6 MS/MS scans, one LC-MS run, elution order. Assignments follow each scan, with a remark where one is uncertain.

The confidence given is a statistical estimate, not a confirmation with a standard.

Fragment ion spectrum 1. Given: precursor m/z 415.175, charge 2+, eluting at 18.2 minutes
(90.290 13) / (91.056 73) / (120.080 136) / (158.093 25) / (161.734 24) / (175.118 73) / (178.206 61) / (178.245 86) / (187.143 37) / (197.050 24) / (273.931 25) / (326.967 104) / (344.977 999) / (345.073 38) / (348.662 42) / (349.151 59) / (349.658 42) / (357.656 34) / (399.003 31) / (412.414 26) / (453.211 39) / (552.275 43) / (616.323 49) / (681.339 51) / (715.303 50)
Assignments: none made
Rank 1: unidentified

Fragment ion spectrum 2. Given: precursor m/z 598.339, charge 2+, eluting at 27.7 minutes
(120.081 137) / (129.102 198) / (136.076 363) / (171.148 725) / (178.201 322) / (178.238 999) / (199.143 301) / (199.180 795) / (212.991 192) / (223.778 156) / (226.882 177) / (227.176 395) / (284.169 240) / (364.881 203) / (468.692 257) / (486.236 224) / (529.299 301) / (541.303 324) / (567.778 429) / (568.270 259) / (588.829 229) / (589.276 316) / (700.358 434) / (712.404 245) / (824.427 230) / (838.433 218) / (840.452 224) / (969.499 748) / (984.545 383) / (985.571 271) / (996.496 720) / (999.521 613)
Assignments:
mz,ion
199.180,a2
969.499,y8
227.176,b2
712.404,y6
284.169,y2
486.236,y4
840.452,y7
129.102,y1-H2O
Rank 1: IIEQLLSDHK [fairly high]

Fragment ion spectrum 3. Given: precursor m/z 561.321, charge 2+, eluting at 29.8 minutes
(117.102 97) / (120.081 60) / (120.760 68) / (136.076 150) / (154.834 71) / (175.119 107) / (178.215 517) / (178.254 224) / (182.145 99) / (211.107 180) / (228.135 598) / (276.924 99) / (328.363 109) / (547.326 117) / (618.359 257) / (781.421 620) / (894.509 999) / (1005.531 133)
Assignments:
mz,ion
894.509,y8
781.421,y7
228.135,b2
618.359,y6
211.107,b2-NH3
136.076,imm Y
1005.531,y9-NH3
547.326,y5
175.119,y1
Rank 1: VQLYATSLAR [high]

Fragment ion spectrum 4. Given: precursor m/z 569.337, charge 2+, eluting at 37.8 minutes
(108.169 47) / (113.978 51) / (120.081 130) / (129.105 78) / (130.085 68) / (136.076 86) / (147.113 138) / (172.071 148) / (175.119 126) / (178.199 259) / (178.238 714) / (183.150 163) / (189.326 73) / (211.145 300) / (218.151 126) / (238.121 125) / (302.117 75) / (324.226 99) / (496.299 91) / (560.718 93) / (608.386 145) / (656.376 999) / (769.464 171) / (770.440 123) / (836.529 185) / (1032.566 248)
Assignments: none made
Rank 1: unknown

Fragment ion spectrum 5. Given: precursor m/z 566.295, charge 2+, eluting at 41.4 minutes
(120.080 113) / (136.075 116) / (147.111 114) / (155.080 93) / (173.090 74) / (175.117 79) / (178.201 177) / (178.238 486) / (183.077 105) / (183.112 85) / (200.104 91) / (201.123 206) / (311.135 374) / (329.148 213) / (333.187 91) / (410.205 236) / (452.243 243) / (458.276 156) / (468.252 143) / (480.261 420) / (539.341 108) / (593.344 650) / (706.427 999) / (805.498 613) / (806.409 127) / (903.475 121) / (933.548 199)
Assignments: none made
Rank 1: no confident match

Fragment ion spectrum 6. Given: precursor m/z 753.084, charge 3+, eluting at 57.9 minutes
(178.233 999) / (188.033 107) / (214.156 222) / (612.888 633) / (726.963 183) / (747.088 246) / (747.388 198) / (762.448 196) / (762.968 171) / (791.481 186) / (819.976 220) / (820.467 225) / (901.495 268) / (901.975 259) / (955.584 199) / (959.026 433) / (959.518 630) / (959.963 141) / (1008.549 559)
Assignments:
mz,ion
612.888,y11 2+
1008.549,y18 2+
959.026,y17 2+
901.495,y16 2+
747.088,parent-H2O 3+
214.156,a2
819.976,y15 2+
955.584,y9
762.448,y14 2+
Rank 1: QLVDYDALDLRPFLPGAVVR [fairly high]

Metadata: This sample is of Pyropia haitanensis origin. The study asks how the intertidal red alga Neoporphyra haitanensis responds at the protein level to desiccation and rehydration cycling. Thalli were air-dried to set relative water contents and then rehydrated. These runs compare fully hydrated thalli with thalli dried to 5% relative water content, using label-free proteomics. The sample: material: thalli; treatment: hydrated (control). Digestion enzyme: trypsin. Fragmentation was carried out by HCD, with Orbitrap Fusion Lumos as the instrument.